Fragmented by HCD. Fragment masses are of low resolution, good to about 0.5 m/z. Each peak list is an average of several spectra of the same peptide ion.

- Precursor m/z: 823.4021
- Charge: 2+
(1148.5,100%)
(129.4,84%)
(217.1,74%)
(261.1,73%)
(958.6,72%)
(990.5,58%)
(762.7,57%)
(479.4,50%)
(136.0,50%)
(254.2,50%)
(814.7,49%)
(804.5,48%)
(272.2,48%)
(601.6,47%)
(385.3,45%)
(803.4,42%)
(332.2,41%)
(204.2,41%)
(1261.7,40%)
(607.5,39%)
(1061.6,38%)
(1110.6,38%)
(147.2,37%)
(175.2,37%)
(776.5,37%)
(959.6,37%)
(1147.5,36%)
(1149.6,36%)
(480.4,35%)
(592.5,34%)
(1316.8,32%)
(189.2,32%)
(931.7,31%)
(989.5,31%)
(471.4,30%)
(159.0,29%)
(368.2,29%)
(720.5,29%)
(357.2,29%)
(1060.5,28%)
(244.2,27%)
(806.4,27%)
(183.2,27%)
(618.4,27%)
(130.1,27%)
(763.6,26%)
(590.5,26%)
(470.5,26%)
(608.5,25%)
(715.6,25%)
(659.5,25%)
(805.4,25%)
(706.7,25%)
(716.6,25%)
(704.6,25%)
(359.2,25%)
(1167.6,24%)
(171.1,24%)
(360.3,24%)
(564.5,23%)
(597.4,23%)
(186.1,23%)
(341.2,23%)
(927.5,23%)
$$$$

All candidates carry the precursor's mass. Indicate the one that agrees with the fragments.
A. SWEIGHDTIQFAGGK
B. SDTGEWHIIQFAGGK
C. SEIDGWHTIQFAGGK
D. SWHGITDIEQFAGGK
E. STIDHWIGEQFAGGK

SEIDGWHTIQFAGGK, option C. Matches (b and y ions) = 9 for A, 9 for B, 14 for C, 9 for D and 9 for E.

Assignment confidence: confident, 99%
Annotation:
y1: 147.2
y2: 204.2
y3: 261.1
y4: 332.2
y5: 479.4
y6: 607.5
y7: 720.5
y9: 958.6
y11 2+: 601.6
y12: 1316.8
y13 2+: 715.6
b2: 217.1
b10: 1167.6
y2-H2O: 186.1
y3-NH3: 244.2
a2: 189.2
precursor-H2O 2+: 814.7
imm(W): 159.0
y9 M+1: 959.6